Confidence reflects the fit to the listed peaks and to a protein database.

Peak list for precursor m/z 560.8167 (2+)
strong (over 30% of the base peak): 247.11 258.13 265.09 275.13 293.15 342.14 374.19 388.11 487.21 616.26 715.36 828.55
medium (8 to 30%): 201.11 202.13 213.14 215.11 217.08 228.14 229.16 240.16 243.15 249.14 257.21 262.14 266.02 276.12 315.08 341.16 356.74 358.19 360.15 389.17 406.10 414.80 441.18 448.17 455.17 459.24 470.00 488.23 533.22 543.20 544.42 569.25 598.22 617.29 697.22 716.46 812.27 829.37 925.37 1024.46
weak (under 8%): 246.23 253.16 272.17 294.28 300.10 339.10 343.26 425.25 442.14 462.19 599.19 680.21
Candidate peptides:
1) EYIVEIVQK 0.99
Chemical formula: C52H85N11O16
Monoisotopic mass: 1119.6176 Da
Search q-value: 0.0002
Protein: Uncharacterized protein YeaC (yeaC, P94474)
Protein positions: 226-234
Residues whose order the peaks leave open: E1-Y2, Q8-K9
Peaks accounted for:
ion	m/z
y2	275.13
y3	374.19
y4	487.21
y5	616.26
y6	715.36
y6²⁺	358.19
y7	828.55
y7²⁺	414.80
b2	293.15
b3	406.10
y2-H2O	257.21
b3-H2O	388.11
a2	265.09
b3-H2O M+1	389.17
y4 M+1	488.23
y5 M+1	617.29
y6 M+1	716.46
y7 M+1	829.37

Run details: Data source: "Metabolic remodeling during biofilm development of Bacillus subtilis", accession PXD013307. Sample from Bacillus subtilis subsp. subtilis NCIB 3610 = ATCC 6051 = DSM 10. For digestion, trypsin was used. Fragmented using HCD. Expect fragment mass errors of up to 0.5 m/z.